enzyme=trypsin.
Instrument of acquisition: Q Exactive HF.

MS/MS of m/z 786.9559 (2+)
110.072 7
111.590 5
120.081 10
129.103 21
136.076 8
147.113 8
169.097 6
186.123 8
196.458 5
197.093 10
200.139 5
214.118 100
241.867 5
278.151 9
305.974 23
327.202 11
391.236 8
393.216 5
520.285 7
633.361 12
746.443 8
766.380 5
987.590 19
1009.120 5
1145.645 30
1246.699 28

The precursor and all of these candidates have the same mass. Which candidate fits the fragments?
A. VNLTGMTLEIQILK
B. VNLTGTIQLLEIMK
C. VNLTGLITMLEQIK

B, that is, VNLTGTIQLLEIMK. Matching the b and y ions to the spectrum gives 5 for A, 11 for B and 5 for C.

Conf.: 99%
Explained peaks: 129.103 [y1-H2O]; 147.113 [y1]; 186.123 [a2]; 197.093 [b2-NH3]; 214.118 [b2]; 278.151 [y2]; 327.202 [b3]; 391.236 [y3]; 520.285 [y4]; 633.361 [y5]; 746.443 [y6]; 987.590 [y8]; 1145.645 [y10]; 1246.699 [y11]